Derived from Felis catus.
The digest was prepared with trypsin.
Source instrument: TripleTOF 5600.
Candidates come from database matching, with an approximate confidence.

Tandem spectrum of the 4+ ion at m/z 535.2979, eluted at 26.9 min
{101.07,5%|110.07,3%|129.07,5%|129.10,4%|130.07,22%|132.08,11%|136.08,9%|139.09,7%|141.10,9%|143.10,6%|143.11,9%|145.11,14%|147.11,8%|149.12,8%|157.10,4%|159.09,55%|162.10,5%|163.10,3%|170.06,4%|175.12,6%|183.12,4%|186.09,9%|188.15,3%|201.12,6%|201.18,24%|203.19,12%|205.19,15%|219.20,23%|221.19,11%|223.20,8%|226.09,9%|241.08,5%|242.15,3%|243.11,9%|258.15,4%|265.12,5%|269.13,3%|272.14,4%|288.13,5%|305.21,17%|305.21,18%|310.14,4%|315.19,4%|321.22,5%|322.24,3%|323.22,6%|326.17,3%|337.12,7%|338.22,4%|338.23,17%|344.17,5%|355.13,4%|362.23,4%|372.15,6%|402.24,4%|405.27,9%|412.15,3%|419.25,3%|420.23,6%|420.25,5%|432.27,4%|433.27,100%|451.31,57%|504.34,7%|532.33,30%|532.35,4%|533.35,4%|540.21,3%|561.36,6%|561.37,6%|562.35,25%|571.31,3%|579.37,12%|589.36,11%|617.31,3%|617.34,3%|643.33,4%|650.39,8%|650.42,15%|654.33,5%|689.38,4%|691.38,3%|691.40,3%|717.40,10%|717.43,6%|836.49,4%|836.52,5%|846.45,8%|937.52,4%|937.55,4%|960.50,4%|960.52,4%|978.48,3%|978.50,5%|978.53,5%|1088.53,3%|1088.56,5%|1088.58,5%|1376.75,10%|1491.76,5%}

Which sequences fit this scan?
(itraq8)-QVGQENQLTWAQK(itraq8)
Confidence in the match: high, 99%
Also possible: none close

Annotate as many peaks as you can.
imm W (159.09), cleaved tag (305.21), int(QEN) (372.15), a1 (405.27), b1 (433.27), y1 (451.31), a2 (504.34), b2 (532.33), y2-H2O (561.36), a3 (561.37), y2-NH3 (562.35), y2 (579.37), b3 (589.36), y3 (650.42), b4 (717.40), y4 (836.49), b5 (846.45), y5 (937.55), b6 (960.50), b7 (1088.56)

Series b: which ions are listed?
b1, b2, b3, b4, b5, b6 and b7.